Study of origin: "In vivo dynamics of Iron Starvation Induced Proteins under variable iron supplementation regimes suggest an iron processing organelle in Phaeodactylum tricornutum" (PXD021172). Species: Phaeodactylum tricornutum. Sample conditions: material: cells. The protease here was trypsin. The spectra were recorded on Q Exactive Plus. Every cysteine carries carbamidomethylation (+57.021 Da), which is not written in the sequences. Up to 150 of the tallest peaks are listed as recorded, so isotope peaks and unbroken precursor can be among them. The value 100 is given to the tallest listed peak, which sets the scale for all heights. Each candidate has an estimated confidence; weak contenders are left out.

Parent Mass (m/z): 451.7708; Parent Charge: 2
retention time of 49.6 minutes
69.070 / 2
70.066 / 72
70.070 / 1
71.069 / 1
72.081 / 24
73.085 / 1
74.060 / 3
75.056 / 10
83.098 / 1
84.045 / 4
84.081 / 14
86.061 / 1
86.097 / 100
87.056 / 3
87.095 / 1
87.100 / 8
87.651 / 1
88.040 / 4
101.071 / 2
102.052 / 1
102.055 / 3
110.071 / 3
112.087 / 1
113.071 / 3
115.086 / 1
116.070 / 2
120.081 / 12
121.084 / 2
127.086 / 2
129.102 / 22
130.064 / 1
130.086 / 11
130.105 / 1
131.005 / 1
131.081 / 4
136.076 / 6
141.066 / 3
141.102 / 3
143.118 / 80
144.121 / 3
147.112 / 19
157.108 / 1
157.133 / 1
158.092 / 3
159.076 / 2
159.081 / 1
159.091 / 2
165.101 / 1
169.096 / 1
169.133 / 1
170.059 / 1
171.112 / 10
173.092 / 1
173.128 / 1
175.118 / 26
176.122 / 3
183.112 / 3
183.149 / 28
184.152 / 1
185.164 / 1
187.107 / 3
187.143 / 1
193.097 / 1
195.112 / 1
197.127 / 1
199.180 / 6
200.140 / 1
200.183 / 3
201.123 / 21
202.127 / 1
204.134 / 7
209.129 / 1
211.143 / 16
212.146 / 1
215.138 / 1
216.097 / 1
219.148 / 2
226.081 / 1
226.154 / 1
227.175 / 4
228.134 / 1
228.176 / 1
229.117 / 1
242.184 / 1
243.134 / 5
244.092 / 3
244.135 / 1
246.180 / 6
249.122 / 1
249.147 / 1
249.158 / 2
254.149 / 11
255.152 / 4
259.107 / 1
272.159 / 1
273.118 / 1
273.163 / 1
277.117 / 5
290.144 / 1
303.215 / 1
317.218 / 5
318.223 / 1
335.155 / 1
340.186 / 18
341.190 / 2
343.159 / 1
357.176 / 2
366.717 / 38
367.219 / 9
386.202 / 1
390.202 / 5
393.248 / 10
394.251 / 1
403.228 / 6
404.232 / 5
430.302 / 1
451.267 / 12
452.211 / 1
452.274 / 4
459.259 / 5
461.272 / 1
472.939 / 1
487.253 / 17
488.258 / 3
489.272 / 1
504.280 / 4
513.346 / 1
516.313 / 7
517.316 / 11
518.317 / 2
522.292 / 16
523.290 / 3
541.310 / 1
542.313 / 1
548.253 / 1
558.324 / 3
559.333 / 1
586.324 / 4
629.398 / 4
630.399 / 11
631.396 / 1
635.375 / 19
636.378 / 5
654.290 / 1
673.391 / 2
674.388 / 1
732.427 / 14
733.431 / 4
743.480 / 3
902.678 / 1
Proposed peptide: GIPLEFVK (prob. 0.99)
Chemical formula: C44H71N9O11
Monoisotopic mass: 901.5273 Da
Precursor mass error: -0.3 ppm
Matched intensity: 69%
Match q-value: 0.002
Protein: ABC transporter domain-containing protein (PTTT1_LOCUS16744, A0A8J9X2W3)
Location: 507-514
Protein's organism: Phaeodactylum tricornutum
Neutral mass: 901.527 Da
Residues the ladder does not order: G1-I2
Matched peaks:
70.07	imm(P)
71.07	imm(P)+i
72.08	imm(V)
73.09	imm(V)+i
84.05	imm(E-H2O)
84.08	imm(K-NH3)
86.10	imm(L/I)
87.10	imm(L/I)+i
102.06	imm(E)
120.08	imm(F)
121.08	imm(F)+i
129.10	y1-H2O
130.09	y1-NH3
130.11	y1-H2O+i
143.12	a2
144.12	a2+i
147.11	y1
171.11	b2
183.15	internal IP-CO
184.15	internal IP-CO+i
211.14	internal IP
212.15	internal IP+i
215.14	internal LE-CO
243.13	internal LE
244.14	internal LE+i
246.18	y2
249.12	internal EF-CO
259.11	internal EF-H2O
277.12	internal EF
340.19	internal PLE
341.19	internal PLE+i
366.72	y6^2
367.22	y6^2+i
390.20	internal LEF
393.25	y3
394.25	y3+i
487.25	internal PLEF
488.26	internal PLEF+i
489.27	internal LEFV
504.28	y4-H2O
522.29	y4
523.29	y4+i
586.32	internal PLEFV
635.38	y5
636.38	y5+i
732.43	y6
733.43	y6+i